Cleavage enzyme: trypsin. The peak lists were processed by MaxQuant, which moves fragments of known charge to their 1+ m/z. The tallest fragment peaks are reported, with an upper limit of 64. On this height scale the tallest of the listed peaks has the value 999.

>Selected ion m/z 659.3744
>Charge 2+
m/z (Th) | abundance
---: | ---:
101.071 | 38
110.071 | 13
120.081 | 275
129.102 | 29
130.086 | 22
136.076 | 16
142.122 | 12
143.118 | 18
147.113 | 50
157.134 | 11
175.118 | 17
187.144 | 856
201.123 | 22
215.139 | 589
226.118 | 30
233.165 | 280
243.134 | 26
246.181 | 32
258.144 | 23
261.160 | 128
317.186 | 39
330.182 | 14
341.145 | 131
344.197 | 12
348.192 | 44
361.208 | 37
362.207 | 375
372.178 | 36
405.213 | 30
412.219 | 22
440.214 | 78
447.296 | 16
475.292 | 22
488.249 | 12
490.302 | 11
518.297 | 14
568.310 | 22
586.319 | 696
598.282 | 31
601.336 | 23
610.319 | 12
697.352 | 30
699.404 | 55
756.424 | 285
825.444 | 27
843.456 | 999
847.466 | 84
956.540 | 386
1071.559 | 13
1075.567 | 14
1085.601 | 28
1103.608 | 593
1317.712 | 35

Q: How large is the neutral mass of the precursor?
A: M = (m/z − 1.00728) × 2 = 1316.734 Da.

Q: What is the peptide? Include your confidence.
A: TIFISGLPQDVK (prob. 0.99)

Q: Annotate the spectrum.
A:
y8: 843.456
a2: 187.144
y5: 586.319
y10: 1103.608
b2: 215.139
y9: 956.540
b3: 362.207
y7: 756.424
internal-IF-CO: 233.165
F immonium: 120.081
internal-PQD: 341.145
internal-IF: 261.160
internal-PQDV: 440.214
y6: 699.404
y1: 147.113
internal-FIS: 348.192
Q immonium: 101.071
y3: 361.208
y2: 246.181
internal-FISG: 405.213
internal-PQ: 226.118
y1-H2O: 129.102
y10-H2O: 1085.601
y8-H2O: 825.444
internal-ISG: 258.144
b6-H2O: 601.336
y5-H2O: 568.310
internal-IS: 201.123
y1-NH3: 130.086
b4: 475.292
a4: 447.296
internal-FIS-H2O: 330.182
b3-H2O: 344.197

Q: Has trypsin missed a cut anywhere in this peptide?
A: None were missed.

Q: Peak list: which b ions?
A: b2, b3 and b4.

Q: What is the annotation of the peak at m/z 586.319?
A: The m/z 586.319 peak is y5, meaning the last 5 residues (PQDVK), charge 1+.